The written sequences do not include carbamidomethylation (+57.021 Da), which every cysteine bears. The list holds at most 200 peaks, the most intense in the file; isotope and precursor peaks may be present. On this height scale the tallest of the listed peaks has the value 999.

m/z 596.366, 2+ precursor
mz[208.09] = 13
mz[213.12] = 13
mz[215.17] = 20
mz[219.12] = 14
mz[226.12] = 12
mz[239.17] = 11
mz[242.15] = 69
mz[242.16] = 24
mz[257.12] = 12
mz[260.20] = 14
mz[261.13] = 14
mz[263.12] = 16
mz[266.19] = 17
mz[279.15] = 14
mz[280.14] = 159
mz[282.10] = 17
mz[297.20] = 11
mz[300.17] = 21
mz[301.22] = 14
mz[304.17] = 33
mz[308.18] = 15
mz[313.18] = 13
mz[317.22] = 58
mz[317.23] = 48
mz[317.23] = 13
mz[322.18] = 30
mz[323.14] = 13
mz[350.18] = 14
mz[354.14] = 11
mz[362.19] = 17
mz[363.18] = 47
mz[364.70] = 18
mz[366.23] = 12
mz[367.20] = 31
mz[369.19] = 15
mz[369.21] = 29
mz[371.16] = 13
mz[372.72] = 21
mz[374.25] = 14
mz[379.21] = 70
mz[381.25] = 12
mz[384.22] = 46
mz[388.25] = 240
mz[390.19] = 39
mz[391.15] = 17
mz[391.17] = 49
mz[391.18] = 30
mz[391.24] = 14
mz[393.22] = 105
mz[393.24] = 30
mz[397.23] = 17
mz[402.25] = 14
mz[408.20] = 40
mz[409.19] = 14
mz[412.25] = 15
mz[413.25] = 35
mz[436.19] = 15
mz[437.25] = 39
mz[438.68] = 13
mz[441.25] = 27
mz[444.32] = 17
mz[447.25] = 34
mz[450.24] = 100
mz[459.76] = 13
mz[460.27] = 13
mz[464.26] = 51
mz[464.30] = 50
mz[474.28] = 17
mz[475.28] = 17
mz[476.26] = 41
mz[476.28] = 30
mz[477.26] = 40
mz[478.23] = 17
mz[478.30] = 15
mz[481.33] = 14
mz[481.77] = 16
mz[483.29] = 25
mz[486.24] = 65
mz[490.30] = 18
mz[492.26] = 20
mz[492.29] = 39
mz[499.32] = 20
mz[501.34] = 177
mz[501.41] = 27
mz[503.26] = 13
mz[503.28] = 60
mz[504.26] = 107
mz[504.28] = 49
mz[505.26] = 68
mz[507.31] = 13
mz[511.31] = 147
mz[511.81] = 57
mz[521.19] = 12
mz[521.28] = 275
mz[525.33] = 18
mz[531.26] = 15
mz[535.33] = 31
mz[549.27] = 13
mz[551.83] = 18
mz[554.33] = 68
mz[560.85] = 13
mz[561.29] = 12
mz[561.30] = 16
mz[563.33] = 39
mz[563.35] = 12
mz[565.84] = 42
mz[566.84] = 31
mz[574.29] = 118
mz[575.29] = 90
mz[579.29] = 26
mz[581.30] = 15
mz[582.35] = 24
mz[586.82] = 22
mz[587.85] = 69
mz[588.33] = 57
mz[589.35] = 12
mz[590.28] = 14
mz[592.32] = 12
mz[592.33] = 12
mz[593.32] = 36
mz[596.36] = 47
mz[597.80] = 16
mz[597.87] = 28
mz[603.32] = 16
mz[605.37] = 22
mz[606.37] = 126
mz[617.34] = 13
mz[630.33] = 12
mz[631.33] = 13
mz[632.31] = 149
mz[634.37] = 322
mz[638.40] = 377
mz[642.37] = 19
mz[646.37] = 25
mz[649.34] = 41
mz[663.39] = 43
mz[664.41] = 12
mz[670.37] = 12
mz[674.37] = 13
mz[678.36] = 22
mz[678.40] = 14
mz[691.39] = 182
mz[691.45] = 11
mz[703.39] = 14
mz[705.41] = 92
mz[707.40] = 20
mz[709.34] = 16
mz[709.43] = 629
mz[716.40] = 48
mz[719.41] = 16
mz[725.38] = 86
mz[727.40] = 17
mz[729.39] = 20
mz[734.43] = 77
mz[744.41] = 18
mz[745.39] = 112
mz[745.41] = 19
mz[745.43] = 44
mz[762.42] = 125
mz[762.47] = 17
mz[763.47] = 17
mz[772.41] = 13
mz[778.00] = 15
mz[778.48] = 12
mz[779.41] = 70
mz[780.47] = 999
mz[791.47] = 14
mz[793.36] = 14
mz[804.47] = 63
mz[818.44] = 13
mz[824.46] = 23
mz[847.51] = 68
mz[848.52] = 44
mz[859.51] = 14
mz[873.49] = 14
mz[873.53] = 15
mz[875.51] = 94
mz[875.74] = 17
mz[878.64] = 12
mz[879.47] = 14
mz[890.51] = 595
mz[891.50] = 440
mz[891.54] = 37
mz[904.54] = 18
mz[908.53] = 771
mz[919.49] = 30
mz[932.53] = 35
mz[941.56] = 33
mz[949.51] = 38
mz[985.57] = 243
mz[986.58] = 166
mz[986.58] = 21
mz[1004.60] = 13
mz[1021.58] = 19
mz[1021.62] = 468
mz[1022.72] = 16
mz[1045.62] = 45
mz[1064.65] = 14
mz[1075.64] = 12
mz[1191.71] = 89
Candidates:
- AVLQAAHIAGLK (confidence 0.99)
Modified residues: none; Molecular formula: C54H94N16O14; Calculated monoisotopic mass: 1190.7135 Da; Share of listed intensity explained: 45%; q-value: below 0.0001; Residues whose order the peaks leave open: none
Ion assignments: 780.47 y8, 908.53 y9, 709.43 y7, 1021.62 y10, 638.40 y6, 388.25 y4, 691.39 b7, 501.34 y5, 280.14 internal-AAH, 511.31 y10++, 393.22 internal-AAHI, 875.51 b9, 1191.71 p, 379.21 internal-HIAG, 587.85 p-NH3++, 242.15 internal-LQ, 554.33 b6, 847.51 a9, 804.47 b8, 317.22 y3, 511.81 y10++ 13C, 596.36 p++, 384.22 internal-LQAA, 1045.62 b11, 848.52 a9 13C, 663.39 a7, 932.53 b10, 322.18 internal-AHI, 483.29 b5, 904.54 a10, 266.19 b3-H2O, 260.20 y2, 560.85 y11++, 674.37 b7-NH3

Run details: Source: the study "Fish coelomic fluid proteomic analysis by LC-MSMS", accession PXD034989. Digestion: trypsin. Data acquired on timsTOF Pro.